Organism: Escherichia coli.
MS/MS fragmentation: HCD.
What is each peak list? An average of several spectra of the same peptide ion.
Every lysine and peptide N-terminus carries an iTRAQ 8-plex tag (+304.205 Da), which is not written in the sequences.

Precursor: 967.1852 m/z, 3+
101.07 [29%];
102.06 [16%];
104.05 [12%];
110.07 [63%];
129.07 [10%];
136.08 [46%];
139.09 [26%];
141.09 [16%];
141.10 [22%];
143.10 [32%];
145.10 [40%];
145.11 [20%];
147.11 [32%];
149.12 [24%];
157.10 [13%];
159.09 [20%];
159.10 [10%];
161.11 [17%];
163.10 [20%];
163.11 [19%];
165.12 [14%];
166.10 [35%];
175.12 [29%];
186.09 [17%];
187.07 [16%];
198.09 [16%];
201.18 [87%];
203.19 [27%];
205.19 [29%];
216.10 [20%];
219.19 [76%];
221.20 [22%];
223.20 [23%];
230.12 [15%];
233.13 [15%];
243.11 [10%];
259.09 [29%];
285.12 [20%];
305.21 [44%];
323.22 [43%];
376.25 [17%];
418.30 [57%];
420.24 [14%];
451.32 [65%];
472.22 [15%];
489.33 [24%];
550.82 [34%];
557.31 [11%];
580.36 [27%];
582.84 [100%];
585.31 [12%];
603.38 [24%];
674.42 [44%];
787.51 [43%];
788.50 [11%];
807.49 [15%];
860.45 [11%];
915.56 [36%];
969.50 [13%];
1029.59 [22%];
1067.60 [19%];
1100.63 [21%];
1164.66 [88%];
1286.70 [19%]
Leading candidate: LANALQNAGESQSFPPYNIEK (very strong, 99%)
PTMs: only the fixed ones | Chemical formula: C115[13C]14H203N33[15N]2O40 | Calculated mass: 2898.5337 Da | Bonds covered: 14 of 20 | Taxon: Escherichia coli | Order not fixed by the main ion series: G9-E10, S11-F14, P16-Y17, N18-I19
Peak annotations: 451.32 is y1; 580.36 is y2; 807.49 is y4; 1067.60 is y6; 1164.66 is y7; 582.84 is y7²⁺; 418.30 is b1; 489.33 is b2; 603.38 is b3; 674.42 is b4; 787.51 is b5; 915.56 is b6; 1029.59 is b7; 1100.63 is b8; 1286.70 is b10; 243.11 is internal NAG; 472.22 is internal PPYN; 585.31 is internal PPYNI; 101.07 is imm. Q; 102.06 is imm. E; 136.08 is imm. Y; 305.21 is whole tag; 788.50 is b5+i